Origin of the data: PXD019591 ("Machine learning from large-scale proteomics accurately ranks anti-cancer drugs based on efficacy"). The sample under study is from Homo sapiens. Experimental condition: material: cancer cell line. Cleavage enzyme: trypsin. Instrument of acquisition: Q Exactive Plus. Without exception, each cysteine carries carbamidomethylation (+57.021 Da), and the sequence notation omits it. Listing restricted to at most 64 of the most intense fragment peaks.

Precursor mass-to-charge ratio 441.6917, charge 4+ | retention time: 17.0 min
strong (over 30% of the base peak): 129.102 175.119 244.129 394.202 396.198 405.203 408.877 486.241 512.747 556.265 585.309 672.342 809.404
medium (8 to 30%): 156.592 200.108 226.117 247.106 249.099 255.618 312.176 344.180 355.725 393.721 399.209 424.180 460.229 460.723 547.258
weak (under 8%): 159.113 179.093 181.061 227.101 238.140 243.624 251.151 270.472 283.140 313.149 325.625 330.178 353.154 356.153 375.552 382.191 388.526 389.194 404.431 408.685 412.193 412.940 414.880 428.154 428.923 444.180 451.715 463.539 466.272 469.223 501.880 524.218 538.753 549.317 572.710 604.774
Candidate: KDS[Phospho]QNSSQHSVSSHR
Assignment confidence: 55%
Next best: KDSQNS[Phospho]SQHSVSSHR (40%)
These differ only in where the modification sits.
From protein: Membrane-associated guanylate kinase, WW and PDZ domain-containing protein 1 (MAGI1, Q96QZ7) | Protein positions: 739-753 | Measured neutral mass: 1762.738 Da
Fragment assignments for the first candidate: 156.59: y(2)(2+), 175.12: y(1), 200.11: y(3)(2+), 226.12: b(2)-18, 227.10: b(2)-17, 243.62: y(4)(2+), 244.13: b(2), 270.47: y(7)(3+), 312.18: y(2), 313.15: b(3)-98, 353.15: int. SQH, 396.20: y(7)-18(2+), 399.21: y(3), 405.20: y(7)(2+), 460.23: y(8)-18(2+), 460.72: y(8)-17(2+), 486.24: y(4), 512.75: y(9)(2+), 547.26: y(10)-18(2+), 556.27: y(10)(2+), 585.31: y(5), 604.77: y(11)-17(2+), 672.34: y(6), 809.40: y(7)